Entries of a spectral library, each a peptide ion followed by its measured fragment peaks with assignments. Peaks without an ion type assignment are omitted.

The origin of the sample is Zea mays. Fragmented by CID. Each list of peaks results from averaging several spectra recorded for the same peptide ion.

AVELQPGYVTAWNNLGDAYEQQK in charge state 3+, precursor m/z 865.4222
300.148,241 [b(3)]
371.188,214 [int. ELQ]
413.231,239 [b(4)]
532.264,193 [y(4)]
541.291,725 [b(5)]
695.324,286 [y(5)]
733.333,190 [y(12)^2]
766.364,291 [y(6)]
830.425,136 [a(8)]
858.428,241 [b(8)]
881.386,205 [y(7)]
938.410,999 [y(8)]
957.495,176 [b(9)]
1018.962,231 [y(18)-NH3^2]
1027.469,640 [y(18)^2]
1051.490,273 [y(9)]
1082.993,169 [y(19)-NH3^2]
1165.528,202 [y(10)]
1279.574,120 [y(11)]
Estimated probability: 99%

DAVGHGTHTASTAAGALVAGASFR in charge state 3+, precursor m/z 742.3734
409.213,70 [y(3)]
465.207,93 [b(10)-H2O^2]
508.723,120 [b(11)-H2O^2]
517.729,161 [b(11)^2]
537.268,410 [y(5)]
559.247,387 [b(12)-H2O^2]
568.255,105 [b(12)^2]
594.764,369 [b(13)-H2O^2]
603.764,256 [b(13)^2]
608.305,999 [y(6)]
639.288,231 [b(14)^2]
667.798,708 [b(15)^2]
703.319,730 [b(16)^2]
707.373,717 [y(7)]
759.861,285 [b(17)^2]
809.393,99 [b(18)^2]
820.455,472 [y(8)]
873.426,62 [b(20)^2]
876.397,64 [b(9)]
891.490,171 [y(9)]
948.510,609 [y(10)]
970.467,75 [y(21)^2]
1019.554,216 [y(11)]
1020.008,63 [y(22)^2]
1034.437,61 [b(11)]
1090.576,84 [y(12)]
1278.665,61 [y(14)]
Estimated probability: 99%

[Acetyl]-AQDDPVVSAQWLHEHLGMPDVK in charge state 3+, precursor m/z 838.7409
242.109,196 [b(2)]
244.087,145 [int. QD]
357.133,147 [b(3)]
359.114,321 [int. QDD]
458.254,216 [y(4)]
472.160,302 [b(4)]
569.211,249 [b(5)]
646.313,103 [y(6)]
668.280,165 [b(6)]
759.396,90 [y(7)]
767.347,102 [b(7)]
795.379,240 [y(13)^2]
801.045,181 [y(21)^3]
830.901,115 [y(14)^2]
832.726,119 [parent-H2O^3]
874.421,557 [y(15)^2]
923.955,355 [y(16)^2]
973.489,173 [y(17)^2]
1022.014,999 [y(18)^2]
1079.525,279 [y(19)^2]
1137.041,426 [y(20)^2]
Estimated probability: 99%